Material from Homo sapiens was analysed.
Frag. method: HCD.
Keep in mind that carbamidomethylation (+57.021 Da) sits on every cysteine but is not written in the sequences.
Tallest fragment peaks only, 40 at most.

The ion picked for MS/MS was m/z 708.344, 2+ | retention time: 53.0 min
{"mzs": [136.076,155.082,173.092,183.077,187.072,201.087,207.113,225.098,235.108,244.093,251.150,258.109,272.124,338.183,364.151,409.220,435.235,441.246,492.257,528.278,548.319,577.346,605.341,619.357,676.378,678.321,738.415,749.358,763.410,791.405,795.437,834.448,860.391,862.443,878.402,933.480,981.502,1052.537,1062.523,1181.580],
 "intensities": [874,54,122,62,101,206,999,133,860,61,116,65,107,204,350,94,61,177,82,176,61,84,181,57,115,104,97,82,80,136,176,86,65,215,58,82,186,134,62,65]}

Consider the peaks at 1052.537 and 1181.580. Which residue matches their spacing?
Observed 129.043, residue mass 129.043, matched to glutamate (E).

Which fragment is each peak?
y4: 441.246
y5: 528.278
y7: 738.415
y8: 795.437
y10: 981.502
y11: 1052.537
y12: 1181.580
b2: 235.108
b3: 364.151
y2-H2O: 173.092
a2: 207.113
internal GP: 155.082
internal AE-H2O: 183.077
internal GE: 187.072
internal AE: 201.087
internal SH: 225.098
internal GEG: 244.093
internal HL: 251.150
internal EAG: 258.109
internal AEA: 272.124
internal ISH: 338.183
internal SHLA: 409.220
internal PISH: 435.235
internal PISHL: 548.319
internal PISHLA: 619.357
Y immonium: 136.076

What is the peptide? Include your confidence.
- YAEAGEGPISHLAT (confident, 99%)

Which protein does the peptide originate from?
Microsomal triglyceride transfer protein large subunit (MTTP, P55157), residues 492 to 505.

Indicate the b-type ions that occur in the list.
b2 and b3.

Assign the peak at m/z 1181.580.
The m/z 1181.580 peak is y12, meaning the last 12 residues (EAGEGPISHLAT), charge 1+.